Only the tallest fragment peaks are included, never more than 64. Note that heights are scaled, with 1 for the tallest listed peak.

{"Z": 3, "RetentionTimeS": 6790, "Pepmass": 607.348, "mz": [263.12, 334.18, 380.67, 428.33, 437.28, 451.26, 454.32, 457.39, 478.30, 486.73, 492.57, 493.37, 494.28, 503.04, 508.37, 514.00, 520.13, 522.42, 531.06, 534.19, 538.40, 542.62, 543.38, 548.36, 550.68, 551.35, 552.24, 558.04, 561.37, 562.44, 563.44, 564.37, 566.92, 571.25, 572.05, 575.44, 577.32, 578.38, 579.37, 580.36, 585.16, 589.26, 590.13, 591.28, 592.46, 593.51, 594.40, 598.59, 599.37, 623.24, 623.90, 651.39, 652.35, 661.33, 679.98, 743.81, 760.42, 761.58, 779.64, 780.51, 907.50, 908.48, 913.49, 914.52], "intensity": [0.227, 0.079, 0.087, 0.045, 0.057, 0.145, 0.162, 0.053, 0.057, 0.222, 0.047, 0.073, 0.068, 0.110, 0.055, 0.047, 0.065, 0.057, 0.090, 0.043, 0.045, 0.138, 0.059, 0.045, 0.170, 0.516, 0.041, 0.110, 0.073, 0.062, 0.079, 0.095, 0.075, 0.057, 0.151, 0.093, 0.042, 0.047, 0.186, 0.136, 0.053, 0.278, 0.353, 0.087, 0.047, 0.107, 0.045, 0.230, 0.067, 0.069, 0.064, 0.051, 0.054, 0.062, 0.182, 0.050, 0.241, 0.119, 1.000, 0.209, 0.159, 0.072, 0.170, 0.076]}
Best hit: [TMTpro]-NEIVFPAGILQAPF, probable
Mods: a TMTpro tag on the N-terminus; Formula: C81[13C]7H135N17[15N]2O22; Calculated mass: 1819.0205 Da; Matched intensity: 35%; Cleavages seen: 10 of 13; Observed mass: 1819.022 Da; Order not fixed by the main ion series: N1-E2, P6-A7, P13-F14
Interpreted peaks:
* 263.12 = y2
* 334.18 = y3
* 575.44 = y5
* 913.49 = y9
* 548.36 = b2
* 661.33 = b3
* 760.42 = b4
* 907.50 = b5
* 538.40 = b7^2
* 566.92 = b8^2
* 679.98 = b10^2
* 779.64 = b12^2
* 558.04 = b8-H2O^2
* 761.58 = b4 13C
* 908.48 = b5 13C
* 914.52 = y9 13C

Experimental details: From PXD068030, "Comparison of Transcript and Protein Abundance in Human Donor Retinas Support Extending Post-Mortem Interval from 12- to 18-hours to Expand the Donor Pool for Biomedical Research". The sample analysed here came from Homo sapiens. Sample conditions: material: retina (macular punch inferior to fovea); mixed in multiplex: post-mortem interval 12 h and 18 h, 7 donors; fraction: high pH fraction 30% acetonitrile. Enzymatic digestion was performed using trypsin. Instrument used: Orbitrap Eclipse. Fragmentation used: CID. Low-resolution MS/MS; allow 0.5 m/z on fragment masses.